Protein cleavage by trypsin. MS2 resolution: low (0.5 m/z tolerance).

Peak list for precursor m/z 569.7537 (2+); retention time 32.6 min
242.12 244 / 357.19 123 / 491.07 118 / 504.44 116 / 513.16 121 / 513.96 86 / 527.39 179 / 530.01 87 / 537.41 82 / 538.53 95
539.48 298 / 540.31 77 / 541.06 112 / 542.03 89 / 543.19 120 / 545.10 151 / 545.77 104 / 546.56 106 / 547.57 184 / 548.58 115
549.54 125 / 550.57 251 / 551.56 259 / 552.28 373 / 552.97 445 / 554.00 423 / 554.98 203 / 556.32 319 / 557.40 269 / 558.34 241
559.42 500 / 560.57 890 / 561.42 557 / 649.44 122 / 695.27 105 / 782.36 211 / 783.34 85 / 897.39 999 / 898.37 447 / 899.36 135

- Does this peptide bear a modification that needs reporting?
  None.

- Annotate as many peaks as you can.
  897.39 -> y(8), 560.57 -> p-H2O²⁺, 898.37 -> y(8) isotope, 242.12 -> b(2), 782.36 -> y(7), 357.19 -> b(3), 513.16 -> y(9)²⁺, 491.07 -> y(4), 695.27 -> y(6), 783.34 -> y(7) isotope

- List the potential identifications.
  LQDSGFDNDK
Confidence in the match: almost certain